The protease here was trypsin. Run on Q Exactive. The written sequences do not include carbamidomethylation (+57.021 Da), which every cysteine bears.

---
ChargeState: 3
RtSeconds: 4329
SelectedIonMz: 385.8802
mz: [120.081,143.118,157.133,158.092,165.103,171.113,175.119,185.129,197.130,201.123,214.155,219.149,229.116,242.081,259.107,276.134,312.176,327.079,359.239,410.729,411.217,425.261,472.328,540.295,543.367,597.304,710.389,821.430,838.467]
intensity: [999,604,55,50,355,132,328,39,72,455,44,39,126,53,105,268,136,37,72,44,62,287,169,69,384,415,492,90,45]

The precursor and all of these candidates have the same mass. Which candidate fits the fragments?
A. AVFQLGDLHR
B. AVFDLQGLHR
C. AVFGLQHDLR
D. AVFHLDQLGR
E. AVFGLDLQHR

Option A.

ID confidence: high
Identified fragments: 175.12: y1, 312.18: y2, 425.26: y3, 540.30: y4, 597.30: y5, 710.39: y6, 838.47: y7, 171.11: b2, 158.09: y1-17, 821.43: y7-17, 410.73: y7-18^2+, 411.22: y7-17^2+, 143.12: a2, 201.12: internal DL-28, 229.12: internal DL, 276.13: internal FQ, 120.08: F immonium